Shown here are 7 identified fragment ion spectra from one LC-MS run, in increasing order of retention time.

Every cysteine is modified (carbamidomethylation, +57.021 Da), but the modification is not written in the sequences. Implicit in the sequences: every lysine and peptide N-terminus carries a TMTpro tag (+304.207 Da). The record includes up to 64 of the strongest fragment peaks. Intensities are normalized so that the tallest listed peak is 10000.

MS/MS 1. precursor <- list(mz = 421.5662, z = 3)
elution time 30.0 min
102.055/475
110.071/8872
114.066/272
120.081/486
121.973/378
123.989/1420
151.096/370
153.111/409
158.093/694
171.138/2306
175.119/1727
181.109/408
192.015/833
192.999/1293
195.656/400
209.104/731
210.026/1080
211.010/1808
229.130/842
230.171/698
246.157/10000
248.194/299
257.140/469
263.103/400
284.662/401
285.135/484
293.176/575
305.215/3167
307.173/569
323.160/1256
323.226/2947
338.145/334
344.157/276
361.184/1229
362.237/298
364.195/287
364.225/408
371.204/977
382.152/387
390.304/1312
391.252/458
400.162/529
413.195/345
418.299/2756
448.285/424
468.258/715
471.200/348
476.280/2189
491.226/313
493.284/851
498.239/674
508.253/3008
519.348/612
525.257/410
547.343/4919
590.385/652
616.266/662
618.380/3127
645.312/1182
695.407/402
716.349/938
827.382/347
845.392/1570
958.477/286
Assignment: IEAHFDAR
Confidence in the match: 99%
Next best: none
Ion assignments: 175.12 = y_1, 246.16 = y_2, 361.18 = y_3, 508.25 = y_4, 645.31 = y_5, 323.16 = y_5++, 716.35 = y_6, 845.39 = y_7, 418.30 = b_1, 547.34 = b_2, 618.38 = b_3, 158.09 = y_1-NH3, 229.13 = y_2-NH3, 344.16 = y_3-NH3, 491.23 = y_4-NH3, 827.38 = y_7-H2O, 390.30 = a_1, 519.35 = a_2, 590.39 = a_3, 181.11 = int. AH-CO, 209.10 = int. AH, 257.14 = int. HF-CO, 263.10 = int. FD, 285.14 = int. HF, 338.15 = int. EAH, 400.16 = int. HFD, 471.20 = int. AHFD, 102.06 = E immonium, 110.07 = H immonium, 120.08 = F immonium, 305.22 = tag ion

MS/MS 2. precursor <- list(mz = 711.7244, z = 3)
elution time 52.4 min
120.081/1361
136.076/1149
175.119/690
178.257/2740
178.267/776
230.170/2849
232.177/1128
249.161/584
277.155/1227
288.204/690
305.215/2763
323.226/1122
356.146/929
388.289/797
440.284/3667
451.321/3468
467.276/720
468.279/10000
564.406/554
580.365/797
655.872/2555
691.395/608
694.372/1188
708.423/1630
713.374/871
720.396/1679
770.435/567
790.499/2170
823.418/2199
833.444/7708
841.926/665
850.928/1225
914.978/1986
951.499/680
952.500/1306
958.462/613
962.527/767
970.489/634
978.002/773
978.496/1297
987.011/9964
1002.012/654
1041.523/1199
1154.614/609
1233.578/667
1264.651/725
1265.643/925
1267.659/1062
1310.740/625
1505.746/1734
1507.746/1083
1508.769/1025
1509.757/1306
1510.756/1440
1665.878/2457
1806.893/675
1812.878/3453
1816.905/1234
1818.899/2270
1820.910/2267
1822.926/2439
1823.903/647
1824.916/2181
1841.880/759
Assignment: YPEEFALRDQEK
Confidence in the match: 99%
Next best: none
Ion assignments: 451.32 = y_1, 580.37 = y_2, 708.42 = y_3, 1310.74 = y_8, 655.87 = y_8++, 720.40 = y_9++, 1665.88 = y_11, 833.44 = y_11++, 468.28 = b_1, 694.37 = b_3, 823.42 = b_4, 970.49 = b_5, 1041.52 = b_6, 1154.61 = b_7, 713.37 = b_9++, 841.93 = b_11++, 691.40 = y_3-NH3, 962.53 = y_5-NH3, 440.28 = a_1, 356.15 = int. PEE, 120.08 = F immonium, 136.08 = Y immonium, 305.22 = tag ion

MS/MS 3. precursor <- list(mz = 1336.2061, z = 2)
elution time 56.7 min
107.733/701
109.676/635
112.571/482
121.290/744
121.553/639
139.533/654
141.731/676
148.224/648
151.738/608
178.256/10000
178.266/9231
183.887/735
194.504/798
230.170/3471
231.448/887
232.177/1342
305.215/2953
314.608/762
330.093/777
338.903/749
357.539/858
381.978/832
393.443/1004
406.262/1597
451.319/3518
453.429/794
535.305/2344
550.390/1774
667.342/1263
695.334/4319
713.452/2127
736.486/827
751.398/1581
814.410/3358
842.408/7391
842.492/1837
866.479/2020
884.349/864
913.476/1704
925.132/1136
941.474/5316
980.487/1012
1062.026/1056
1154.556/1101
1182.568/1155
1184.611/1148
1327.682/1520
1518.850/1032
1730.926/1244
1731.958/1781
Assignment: TECFVPDDKEEYVK
Confidence in the match: 99%
Next best: none
Ion assignments: 451.32 = y_1, 550.39 = y_2, 713.45 = y_3, 842.49 = y_4, 1518.85 = y_7, 1730.93 = y_9, 406.26 = b_1, 535.31 = b_2, 695.33 = b_3, 842.41 = b_4, 941.47 = b_5, 667.34 = a_3, 814.41 = a_4, 913.48 = a_5, 1327.68 = precursor-NH3++, 305.22 = tag ion

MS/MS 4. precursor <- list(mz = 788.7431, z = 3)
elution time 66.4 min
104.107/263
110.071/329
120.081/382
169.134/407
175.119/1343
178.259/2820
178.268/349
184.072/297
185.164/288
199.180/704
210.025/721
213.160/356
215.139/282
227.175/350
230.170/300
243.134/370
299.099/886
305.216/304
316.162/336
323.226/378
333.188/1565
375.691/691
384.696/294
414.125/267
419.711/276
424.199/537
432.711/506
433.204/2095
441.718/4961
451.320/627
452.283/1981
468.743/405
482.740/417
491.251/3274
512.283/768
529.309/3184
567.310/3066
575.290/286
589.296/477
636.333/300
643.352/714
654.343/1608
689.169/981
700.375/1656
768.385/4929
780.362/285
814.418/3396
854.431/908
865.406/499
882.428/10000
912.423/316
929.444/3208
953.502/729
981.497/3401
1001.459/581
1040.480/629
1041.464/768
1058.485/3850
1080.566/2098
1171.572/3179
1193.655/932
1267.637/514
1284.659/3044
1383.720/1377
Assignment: FDSNNVVLIEDNGNPVGTR
Confidence in the match: 99%
Next best: none
Ion assignments: 175.12 = y_1, 333.19 = y_3, 529.31 = y_5, 643.35 = y_6, 700.38 = y_7, 814.42 = y_8, 929.44 = y_9, 1058.49 = y_10, 1171.57 = y_11, 1284.66 = y_12, 1383.72 = y_13, 452.28 = b_1, 567.31 = b_2, 654.34 = b_3, 768.39 = b_4, 882.43 = b_5, 981.50 = b_6, 1080.57 = b_7, 1193.66 = b_8, 316.16 = y_3-NH3, 512.28 = y_5-NH3, 912.42 = y_9-NH3, 1040.48 = y_10-H2O, 1041.46 = y_10-NH3, 1267.64 = y_12-NH3, 636.33 = b_3-H2O, 865.41 = b_5-NH3, 854.43 = a_5, 953.50 = a_6, 185.16 = int. VL-CO, 199.18 = int. LI-CO, 213.16 = int. VL, 215.14 = int. IE-CO, 227.18 = int. LI, 243.13 = int. IE, 120.08 = F immonium, 305.22 = tag ion

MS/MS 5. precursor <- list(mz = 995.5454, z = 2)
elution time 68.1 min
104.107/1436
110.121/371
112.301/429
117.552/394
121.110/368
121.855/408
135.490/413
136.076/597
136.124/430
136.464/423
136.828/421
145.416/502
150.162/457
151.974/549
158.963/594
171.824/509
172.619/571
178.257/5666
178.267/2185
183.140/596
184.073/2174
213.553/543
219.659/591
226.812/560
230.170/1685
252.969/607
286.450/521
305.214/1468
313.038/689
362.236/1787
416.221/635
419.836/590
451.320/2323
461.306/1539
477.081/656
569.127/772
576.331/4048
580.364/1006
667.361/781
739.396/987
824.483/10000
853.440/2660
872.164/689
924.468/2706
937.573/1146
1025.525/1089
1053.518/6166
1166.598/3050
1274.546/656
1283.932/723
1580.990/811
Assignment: GVDYNAEIPFEK
Confidence in the match: 99%
Next best: none
Ion assignments: 451.32 = y_1, 580.36 = y_2, 824.48 = y_4, 937.57 = y_5, 362.24 = b_1, 461.31 = b_2, 576.33 = b_3, 739.40 = b_4, 853.44 = b_5, 924.47 = b_6, 1053.52 = b_7, 1166.60 = b_8, 1025.53 = a_7, 136.08 = Y immonium, 305.21 = tag ion

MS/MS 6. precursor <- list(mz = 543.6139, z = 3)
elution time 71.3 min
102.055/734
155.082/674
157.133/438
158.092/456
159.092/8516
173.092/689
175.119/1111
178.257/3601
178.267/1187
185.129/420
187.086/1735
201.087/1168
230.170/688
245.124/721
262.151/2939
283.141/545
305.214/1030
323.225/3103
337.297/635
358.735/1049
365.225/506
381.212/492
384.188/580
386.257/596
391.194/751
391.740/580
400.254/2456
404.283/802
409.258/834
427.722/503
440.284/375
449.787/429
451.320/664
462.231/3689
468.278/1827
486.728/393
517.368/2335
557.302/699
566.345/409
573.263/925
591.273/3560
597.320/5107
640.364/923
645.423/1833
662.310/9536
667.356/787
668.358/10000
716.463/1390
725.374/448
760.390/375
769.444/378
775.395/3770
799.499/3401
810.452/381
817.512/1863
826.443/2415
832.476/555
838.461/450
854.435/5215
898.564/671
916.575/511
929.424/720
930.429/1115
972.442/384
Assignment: YEAWLAEAESR
Confidence in the match: 99%
Next best: none
Ion assignments: 175.12 = y_1, 262.15 = y_2, 391.19 = y_3, 462.23 = y_4, 591.27 = y_5, 662.31 = y_6, 775.40 = y_7, 468.28 = b_1, 597.32 = b_2, 668.36 = b_3, 854.44 = b_4, 158.09 = y_1-NH3, 245.12 = y_2-NH3, 573.26 = y_5-H2O, 440.28 = a_1, 640.36 = a_3, 826.44 = a_4, 157.13 = int. LA-CO, 173.09 = int. EA-CO, 185.13 = int. LA, 201.09 = int. EA, 102.06 = E immonium, 159.09 = W immonium, 305.21 = tag ion

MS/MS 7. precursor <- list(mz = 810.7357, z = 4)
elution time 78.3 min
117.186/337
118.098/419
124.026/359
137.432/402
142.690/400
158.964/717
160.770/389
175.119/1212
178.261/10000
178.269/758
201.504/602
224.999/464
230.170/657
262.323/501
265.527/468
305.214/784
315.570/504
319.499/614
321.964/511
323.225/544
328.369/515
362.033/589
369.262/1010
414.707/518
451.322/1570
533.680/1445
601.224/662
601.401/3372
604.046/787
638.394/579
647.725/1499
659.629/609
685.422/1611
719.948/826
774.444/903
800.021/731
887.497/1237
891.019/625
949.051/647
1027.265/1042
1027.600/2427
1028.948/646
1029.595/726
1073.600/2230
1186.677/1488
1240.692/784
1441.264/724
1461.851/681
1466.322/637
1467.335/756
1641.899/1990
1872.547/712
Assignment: KVAGMAKPNMIISVNGDLVTIR
Confidence in the match: 90%
Next best: none
Ion assignments: 175.12 = y_1, 601.40 = y_5, 887.50 = y_8, 1073.60 = y_10, 1186.68 = y_11, 1641.90 = y_15, 369.26 = b_1++, 800.02 = b_7++, 533.68 = b_7+++, 604.05 = b_9+++, 647.73 = b_10+++, 685.42 = b_11+++, 305.21 = tag ion

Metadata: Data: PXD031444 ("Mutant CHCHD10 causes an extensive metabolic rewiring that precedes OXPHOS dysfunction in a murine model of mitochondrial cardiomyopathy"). Species of origin: Mus musculus. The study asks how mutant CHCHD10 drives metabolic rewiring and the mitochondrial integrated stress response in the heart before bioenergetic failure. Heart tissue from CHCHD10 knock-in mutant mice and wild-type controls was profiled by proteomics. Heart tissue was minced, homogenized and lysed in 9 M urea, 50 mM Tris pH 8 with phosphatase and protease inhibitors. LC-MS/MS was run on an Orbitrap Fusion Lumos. Sample details: material: heart. Proteins were digested with trypsin. Instrument = Orbitrap Fusion Lumos; fragmentation = HCD.